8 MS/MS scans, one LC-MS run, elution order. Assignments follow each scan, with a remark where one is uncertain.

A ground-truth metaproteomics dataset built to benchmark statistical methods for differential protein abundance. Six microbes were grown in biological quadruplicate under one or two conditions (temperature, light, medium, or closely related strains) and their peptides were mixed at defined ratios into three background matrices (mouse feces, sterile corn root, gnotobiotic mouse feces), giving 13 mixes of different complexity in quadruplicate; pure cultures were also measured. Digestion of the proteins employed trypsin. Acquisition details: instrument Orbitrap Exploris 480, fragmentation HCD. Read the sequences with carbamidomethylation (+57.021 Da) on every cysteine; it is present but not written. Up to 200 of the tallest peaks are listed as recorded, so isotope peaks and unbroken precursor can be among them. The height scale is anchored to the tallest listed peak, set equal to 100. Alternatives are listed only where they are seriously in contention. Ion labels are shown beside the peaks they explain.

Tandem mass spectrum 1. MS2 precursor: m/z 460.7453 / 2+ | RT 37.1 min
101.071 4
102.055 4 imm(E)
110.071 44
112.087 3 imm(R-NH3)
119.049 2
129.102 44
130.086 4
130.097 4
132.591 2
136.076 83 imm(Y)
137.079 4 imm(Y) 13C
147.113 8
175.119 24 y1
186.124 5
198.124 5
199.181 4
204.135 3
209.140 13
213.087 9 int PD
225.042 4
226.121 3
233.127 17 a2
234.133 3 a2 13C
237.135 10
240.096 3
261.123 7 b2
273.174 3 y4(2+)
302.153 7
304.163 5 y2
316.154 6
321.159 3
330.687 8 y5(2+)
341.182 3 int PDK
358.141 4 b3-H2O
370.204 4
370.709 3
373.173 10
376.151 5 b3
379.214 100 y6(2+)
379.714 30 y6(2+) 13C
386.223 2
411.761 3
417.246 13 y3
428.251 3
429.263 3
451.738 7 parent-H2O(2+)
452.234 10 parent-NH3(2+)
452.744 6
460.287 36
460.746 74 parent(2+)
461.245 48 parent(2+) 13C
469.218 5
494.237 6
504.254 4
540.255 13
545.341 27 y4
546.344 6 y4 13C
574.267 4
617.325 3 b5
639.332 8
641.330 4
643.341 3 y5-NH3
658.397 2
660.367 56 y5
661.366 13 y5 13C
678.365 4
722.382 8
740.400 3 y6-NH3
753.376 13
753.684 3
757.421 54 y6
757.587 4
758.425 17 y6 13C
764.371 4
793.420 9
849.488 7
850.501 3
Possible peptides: {"YPDKLER": 0.99}
Calculated mass: 919.4763 Da
Share of listed intensity explained: 65%
Order not shown by the fragments: none

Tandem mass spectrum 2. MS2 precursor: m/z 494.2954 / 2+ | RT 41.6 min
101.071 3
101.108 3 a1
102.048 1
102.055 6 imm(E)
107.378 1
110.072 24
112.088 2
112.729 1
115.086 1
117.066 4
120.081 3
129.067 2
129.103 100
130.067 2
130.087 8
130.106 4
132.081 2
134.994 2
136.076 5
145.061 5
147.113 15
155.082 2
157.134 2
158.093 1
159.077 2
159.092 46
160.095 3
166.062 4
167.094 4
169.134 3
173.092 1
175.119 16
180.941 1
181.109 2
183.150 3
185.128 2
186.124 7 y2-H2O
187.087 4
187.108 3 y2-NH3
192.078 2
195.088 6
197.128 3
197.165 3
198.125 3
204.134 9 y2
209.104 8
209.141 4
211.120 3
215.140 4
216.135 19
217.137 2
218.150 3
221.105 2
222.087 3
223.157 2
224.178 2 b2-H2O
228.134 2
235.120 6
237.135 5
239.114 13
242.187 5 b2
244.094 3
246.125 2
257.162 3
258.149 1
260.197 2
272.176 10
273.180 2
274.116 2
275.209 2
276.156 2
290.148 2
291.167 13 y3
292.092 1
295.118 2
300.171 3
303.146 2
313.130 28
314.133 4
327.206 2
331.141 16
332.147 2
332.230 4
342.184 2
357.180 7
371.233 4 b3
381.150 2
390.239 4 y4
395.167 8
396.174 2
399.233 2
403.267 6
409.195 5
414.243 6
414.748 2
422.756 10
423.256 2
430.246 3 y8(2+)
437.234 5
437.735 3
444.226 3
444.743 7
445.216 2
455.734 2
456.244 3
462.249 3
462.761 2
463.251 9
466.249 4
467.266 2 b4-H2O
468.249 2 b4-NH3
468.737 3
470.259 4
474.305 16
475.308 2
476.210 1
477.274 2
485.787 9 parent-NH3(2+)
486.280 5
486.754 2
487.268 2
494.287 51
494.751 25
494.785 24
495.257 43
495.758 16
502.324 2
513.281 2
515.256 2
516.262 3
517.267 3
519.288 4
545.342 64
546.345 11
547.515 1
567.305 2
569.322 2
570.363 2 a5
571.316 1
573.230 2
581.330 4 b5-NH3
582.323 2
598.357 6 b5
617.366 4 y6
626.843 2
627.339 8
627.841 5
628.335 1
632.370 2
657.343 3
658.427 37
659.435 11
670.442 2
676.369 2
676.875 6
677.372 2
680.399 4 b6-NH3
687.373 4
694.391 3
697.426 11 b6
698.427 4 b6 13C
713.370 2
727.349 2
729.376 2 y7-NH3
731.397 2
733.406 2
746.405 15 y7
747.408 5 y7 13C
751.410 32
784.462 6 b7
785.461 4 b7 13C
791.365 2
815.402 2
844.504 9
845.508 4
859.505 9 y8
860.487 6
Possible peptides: {"KLENLVSKG": 0.90}
Calculated mass: 986.5760 Da
Share of listed intensity explained: 13%
Order not shown by the fragments: N4-L5, K8-G9

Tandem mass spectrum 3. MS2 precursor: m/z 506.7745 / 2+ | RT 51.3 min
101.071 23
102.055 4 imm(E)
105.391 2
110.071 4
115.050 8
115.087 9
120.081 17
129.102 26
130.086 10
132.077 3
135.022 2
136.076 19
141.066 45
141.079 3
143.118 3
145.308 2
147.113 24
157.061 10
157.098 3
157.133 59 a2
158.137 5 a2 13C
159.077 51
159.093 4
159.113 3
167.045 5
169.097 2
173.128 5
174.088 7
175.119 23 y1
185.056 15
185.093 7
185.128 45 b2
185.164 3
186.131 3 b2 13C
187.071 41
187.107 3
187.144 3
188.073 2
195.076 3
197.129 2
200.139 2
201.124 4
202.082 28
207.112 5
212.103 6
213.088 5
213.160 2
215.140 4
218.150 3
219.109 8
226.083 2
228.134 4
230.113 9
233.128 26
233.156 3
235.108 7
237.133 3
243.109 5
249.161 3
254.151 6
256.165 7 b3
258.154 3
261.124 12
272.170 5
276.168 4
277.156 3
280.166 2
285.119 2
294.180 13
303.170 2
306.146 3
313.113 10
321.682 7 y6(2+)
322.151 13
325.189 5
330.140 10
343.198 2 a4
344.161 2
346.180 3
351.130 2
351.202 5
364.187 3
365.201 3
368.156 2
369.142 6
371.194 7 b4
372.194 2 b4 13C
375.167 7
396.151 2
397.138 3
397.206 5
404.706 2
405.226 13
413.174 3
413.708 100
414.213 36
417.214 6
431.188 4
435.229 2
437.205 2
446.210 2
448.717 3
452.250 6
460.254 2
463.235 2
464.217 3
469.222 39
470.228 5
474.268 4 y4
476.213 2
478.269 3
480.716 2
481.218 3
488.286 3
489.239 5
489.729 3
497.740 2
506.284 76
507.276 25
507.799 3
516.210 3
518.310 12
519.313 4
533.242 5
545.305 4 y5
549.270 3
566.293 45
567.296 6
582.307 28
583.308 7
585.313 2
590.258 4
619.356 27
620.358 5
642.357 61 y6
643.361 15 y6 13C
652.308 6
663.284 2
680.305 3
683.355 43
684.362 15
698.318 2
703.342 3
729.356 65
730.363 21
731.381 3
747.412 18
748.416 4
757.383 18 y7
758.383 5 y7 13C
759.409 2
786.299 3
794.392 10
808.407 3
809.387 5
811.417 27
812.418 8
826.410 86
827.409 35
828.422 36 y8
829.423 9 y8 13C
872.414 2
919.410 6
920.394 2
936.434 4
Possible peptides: {"ALADPAVAER": 0.99}
Calculated mass: 1011.5349 Da
Share of listed intensity explained: 17%
Order not shown by the fragments: A1-L2, V7-E9

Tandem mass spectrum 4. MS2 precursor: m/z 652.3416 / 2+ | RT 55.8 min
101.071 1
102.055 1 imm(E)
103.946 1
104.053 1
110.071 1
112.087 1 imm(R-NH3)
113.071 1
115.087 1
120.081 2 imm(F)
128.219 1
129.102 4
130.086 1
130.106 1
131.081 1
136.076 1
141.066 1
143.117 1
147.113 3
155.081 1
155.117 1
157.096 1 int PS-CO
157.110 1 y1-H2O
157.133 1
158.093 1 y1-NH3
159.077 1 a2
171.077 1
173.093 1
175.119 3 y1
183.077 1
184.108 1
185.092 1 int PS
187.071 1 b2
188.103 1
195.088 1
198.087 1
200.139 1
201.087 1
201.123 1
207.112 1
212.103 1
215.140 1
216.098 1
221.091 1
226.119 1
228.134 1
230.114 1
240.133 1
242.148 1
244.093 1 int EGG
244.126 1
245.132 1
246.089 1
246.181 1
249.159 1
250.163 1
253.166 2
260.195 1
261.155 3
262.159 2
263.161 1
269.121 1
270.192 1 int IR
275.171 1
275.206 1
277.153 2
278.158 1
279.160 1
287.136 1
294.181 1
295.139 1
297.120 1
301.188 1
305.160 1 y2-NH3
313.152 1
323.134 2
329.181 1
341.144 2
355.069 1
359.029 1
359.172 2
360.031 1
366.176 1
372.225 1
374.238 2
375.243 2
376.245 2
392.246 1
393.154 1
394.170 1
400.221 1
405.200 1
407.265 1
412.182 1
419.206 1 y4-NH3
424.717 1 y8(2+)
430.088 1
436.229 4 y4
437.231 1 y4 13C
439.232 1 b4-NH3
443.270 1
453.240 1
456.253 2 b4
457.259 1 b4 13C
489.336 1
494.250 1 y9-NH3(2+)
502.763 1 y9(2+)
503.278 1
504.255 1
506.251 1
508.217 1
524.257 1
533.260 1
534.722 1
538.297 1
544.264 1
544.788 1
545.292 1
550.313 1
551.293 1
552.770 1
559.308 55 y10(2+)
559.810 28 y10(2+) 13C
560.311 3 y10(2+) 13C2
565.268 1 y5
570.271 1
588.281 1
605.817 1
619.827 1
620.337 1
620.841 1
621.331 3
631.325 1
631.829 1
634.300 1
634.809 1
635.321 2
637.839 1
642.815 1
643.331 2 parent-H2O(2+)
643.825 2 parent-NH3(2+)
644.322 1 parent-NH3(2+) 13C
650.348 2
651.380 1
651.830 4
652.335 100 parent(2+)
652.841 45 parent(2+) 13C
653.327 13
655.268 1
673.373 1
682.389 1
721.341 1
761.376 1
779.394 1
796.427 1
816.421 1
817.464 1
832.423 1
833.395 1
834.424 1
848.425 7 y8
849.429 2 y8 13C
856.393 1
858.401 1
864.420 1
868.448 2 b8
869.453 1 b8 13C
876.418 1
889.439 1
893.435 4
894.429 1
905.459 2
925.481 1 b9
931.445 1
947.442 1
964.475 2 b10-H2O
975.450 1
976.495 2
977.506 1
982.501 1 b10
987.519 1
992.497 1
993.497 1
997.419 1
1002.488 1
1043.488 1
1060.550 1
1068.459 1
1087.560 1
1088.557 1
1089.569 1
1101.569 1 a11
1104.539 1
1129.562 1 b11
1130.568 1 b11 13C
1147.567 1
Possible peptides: {"ADIRPSVEGGFR": 0.90}
Calculated mass: 1302.6680 Da
Share of listed intensity explained: 67%
Order not shown by the fragments: A1-D2, P5-V7

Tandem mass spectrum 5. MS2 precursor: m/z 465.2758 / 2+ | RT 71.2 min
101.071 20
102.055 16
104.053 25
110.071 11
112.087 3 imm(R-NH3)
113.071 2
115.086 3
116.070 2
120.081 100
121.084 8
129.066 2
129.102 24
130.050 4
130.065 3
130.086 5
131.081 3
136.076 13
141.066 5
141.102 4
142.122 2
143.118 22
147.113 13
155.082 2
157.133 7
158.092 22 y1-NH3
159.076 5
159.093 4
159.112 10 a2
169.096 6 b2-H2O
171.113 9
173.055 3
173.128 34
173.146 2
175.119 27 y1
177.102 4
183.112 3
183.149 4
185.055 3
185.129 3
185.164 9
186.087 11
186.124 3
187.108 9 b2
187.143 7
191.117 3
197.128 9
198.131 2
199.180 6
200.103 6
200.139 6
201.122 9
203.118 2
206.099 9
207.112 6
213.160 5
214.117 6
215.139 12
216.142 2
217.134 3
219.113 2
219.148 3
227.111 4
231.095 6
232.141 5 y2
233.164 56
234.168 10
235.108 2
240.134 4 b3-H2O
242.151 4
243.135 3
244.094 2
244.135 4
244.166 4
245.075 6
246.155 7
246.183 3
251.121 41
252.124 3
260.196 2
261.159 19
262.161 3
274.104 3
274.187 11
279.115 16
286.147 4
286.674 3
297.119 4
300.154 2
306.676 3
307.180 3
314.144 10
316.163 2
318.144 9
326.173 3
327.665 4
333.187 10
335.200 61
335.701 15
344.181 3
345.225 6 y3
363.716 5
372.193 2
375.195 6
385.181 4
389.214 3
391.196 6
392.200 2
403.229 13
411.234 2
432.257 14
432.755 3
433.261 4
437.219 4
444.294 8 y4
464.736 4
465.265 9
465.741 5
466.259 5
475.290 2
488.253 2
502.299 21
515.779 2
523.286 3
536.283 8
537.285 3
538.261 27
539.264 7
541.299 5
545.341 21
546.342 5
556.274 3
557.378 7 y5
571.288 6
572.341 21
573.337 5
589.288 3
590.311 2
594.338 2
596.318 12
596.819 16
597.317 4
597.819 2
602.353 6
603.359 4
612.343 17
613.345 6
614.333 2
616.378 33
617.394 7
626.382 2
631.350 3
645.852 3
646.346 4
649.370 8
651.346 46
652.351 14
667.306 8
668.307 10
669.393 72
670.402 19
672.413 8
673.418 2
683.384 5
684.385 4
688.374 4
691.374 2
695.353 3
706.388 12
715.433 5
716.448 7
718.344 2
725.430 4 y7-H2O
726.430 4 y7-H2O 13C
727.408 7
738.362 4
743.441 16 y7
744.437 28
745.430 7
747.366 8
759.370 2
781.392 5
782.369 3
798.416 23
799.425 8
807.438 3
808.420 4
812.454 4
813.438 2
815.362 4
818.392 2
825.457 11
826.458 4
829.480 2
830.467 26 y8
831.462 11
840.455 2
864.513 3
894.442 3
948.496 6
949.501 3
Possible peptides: {"VSADLVLGR": 0.90}
Calculated mass: 928.5342 Da
Share of listed intensity explained: 9%
Order not shown by the fragments: A3-D4
Probable second peptide in the scan: KDFPTTGFVEVR/3 at m/z 465.91, with 274.187 -> y2, 391.196 -> b3, 403.229 -> y3, 488.253 -> b4, 502.299 -> y4, 649.370 -> y5, 706.388 -> y6, 747.366 -> b7, 807.438 -> y7, 894.442 -> b8

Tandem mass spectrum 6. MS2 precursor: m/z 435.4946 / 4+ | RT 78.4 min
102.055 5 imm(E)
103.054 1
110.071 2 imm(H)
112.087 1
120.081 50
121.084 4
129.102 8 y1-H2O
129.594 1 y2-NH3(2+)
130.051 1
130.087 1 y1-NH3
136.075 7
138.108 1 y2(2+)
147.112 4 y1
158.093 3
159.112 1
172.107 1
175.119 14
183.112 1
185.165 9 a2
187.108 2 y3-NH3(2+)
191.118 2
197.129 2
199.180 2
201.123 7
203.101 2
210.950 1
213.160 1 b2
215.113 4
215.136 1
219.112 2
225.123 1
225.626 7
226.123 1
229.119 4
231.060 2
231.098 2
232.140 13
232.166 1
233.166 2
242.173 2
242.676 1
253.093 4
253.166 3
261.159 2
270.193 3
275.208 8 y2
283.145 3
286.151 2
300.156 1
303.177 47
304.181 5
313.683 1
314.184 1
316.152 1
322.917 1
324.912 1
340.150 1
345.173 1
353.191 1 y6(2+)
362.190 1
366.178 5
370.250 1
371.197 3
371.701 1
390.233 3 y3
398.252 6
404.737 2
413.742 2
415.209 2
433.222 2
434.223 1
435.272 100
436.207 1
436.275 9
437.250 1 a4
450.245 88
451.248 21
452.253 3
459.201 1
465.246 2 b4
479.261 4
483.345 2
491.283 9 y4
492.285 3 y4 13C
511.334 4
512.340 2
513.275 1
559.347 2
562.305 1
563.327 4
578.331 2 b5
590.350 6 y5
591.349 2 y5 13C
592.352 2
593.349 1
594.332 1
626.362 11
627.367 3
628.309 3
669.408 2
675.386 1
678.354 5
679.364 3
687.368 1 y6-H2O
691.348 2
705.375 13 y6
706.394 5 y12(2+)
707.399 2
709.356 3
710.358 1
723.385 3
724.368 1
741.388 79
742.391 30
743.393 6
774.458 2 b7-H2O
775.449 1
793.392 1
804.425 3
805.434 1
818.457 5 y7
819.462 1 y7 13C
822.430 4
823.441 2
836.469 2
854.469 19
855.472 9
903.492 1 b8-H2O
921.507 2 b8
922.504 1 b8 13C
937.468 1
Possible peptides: {"VIDHLLTEIDVTDKK": 0.90}
Calculated mass: 1737.9513 Da
Share of listed intensity explained: 13%
Order not shown by the fragments: V1-I2, L6-E8
Probable second peptide in the scan: LRQLDDIFAGR/3 at m/z 435.24, with 175.119 -> y1, 232.140 -> y2, 270.193 -> b2, 303.177 -> y3, 398.252 -> b3, 450.245 -> y4, 511.334 -> b4, 563.327 -> y5, 626.362 -> b5, 678.354 -> y6, 741.388 -> b6, 854.469 -> b7

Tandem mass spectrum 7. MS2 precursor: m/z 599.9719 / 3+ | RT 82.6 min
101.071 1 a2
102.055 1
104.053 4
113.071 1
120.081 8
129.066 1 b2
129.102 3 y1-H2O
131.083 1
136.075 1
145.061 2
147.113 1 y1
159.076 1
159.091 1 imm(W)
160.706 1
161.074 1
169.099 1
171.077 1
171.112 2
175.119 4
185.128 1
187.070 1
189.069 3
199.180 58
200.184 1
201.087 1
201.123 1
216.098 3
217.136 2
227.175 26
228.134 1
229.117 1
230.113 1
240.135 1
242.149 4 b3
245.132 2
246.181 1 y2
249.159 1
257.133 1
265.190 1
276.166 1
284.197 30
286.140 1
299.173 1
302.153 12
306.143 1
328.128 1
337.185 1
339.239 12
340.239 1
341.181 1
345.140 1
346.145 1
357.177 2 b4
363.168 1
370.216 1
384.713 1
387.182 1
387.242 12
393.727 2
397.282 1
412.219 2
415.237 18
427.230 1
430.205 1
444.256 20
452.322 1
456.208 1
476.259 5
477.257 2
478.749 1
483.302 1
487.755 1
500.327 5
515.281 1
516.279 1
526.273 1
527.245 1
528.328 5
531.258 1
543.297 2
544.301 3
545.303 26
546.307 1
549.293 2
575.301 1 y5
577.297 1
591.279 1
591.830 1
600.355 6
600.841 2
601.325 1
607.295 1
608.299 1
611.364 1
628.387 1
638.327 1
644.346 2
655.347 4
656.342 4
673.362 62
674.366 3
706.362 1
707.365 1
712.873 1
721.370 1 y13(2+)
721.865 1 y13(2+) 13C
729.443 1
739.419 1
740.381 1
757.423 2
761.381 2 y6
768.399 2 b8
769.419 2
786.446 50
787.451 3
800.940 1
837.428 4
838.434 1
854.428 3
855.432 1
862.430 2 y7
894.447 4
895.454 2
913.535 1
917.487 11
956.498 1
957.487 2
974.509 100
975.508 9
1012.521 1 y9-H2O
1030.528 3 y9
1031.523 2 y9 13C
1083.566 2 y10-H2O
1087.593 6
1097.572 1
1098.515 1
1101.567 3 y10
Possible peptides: {"AGLDPDKAPATWDDVVK": 0.90}
Calculated mass: 1796.8945 Da
Share of listed intensity explained: 5%
Order not shown by the fragments: A1-G2, P5-K7, P9-A10, D13-V15
Probable second peptide in the scan: LLGMIQTPATR/2 at m/z 600.84, with 175.119 -> y1, 227.175 -> b2, 276.166 -> y2, 284.197 -> b3, 415.237 -> b4, 444.256 -> y4, 545.303 -> y5, 673.362 -> y6, 757.423 -> b7, 786.446 -> y7, 917.487 -> y8, 974.509 -> y9, 1087.593 -> y10

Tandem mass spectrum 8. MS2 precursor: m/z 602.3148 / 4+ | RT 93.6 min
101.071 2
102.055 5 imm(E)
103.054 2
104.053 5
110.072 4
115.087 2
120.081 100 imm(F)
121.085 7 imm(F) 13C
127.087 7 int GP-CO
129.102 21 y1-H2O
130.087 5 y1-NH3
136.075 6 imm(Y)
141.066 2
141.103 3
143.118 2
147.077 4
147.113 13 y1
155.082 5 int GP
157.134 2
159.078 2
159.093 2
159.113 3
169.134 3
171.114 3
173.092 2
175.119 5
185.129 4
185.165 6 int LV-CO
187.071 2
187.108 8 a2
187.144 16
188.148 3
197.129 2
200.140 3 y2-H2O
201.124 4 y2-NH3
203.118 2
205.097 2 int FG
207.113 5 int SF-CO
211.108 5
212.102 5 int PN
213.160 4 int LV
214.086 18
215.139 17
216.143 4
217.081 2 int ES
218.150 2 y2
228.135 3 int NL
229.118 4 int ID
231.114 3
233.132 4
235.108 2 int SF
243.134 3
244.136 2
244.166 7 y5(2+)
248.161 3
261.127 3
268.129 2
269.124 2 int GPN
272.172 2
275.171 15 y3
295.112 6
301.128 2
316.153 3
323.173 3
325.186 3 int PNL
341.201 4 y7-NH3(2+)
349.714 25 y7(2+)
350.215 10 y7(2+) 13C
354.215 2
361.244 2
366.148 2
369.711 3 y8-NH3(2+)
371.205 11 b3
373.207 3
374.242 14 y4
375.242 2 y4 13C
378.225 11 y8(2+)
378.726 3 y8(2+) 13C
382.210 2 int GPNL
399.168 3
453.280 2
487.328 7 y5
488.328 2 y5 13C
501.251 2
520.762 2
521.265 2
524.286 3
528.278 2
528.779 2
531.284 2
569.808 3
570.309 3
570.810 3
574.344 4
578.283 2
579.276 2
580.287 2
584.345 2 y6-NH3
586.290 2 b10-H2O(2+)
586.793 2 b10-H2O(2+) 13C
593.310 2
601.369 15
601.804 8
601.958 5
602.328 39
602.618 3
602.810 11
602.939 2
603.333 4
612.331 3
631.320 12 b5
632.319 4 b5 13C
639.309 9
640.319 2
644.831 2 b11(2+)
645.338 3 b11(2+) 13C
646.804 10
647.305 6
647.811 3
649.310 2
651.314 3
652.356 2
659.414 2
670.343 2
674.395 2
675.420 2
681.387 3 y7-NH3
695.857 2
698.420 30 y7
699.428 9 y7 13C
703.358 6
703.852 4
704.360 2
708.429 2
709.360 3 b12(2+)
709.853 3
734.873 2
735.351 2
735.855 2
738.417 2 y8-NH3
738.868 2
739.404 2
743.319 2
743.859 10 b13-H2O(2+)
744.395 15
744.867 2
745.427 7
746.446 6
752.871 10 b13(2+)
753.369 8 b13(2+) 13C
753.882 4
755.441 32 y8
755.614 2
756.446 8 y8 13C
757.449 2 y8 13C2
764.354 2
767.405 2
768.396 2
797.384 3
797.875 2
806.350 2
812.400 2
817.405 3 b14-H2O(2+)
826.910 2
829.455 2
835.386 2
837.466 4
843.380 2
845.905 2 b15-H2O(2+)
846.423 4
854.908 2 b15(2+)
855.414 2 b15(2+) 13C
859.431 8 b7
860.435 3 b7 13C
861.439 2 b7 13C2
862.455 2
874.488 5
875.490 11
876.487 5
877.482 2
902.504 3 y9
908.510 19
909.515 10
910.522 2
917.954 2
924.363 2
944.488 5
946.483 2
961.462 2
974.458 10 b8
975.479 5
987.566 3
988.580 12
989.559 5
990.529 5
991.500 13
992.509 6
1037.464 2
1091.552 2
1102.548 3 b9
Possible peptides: {"DVRPYIDDKSVESFGPNLVGAK": 0.50, "DVRPYLDDKSVESFGPNLVGAK": 0.50}